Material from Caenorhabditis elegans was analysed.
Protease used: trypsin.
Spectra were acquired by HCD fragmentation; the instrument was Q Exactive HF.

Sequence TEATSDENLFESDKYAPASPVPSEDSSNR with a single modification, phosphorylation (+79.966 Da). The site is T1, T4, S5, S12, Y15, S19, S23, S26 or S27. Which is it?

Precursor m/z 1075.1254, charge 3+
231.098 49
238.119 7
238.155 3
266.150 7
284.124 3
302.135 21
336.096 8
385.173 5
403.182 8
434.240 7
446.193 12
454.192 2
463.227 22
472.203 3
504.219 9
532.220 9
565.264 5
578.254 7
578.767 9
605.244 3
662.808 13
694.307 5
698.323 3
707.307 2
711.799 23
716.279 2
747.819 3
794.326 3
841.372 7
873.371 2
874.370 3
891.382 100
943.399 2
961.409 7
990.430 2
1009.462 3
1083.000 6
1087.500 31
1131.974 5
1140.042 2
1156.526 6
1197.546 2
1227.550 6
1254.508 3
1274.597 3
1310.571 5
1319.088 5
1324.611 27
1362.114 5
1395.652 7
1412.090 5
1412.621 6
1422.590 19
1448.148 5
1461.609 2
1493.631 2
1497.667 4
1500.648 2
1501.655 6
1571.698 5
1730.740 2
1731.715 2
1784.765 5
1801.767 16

The fragment evidence, y13++ at 711.799, y13 at 1422.590 and b16 at 1801.767, agrees with S19 but not with Y15. Fits S19, not S23: y7 at 794.326, y8 at 891.382 and y10 at 1087.500. The ions y13++ at 711.799, y13 at 1422.590 and b16 at 1801.767 fit S19 and not S12. The modification is assigned to S19: TEATSDENLFESDKYAPAS[Phospho]PVPSEDSSNR.

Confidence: 0.99
Peaks accounted for: 231.098 is b2; 284.124 is b3-H2O; 302.135 is b3; 336.096 is int PAS[Phospho]; 385.173 is b4-H2O; 403.182 is b4; 446.193 is y8++; 463.227 is y4; 472.203 is b5-H2O; 532.220 is int PAS[Phospho]PV; 578.254 is y5; 578.767 is y11-H3PO4++; 605.244 is b6; 662.808 is y13-H3PO4++; 698.323 is y14-H3PO4++; 711.799 is y13++; 716.279 is b7-H2O; 794.326 is y7; 873.371 is y8-H2O; 891.382 is y8; 943.399 is b9-H2O; 961.409 is b9; 1009.462 is y19-H3PO4++; 1083.000 is y20-H3PO4++; 1087.500 is y10; 1131.974 is y20++; 1156.526 is y11-H3PO4; 1227.550 is y12-H3PO4; 1254.508 is y11; 1324.611 is y13-H3PO4; 1362.114 is y25-H3PO4++; 1395.652 is y14-H3PO4; 1412.621 is y26-H3PO4++; 1422.590 is y13; 1448.148 is y27-H3PO4++; 1461.609 is y26++; 1493.631 is y14; 1730.740 is b15; 1784.765 is y16; 1801.767 is b16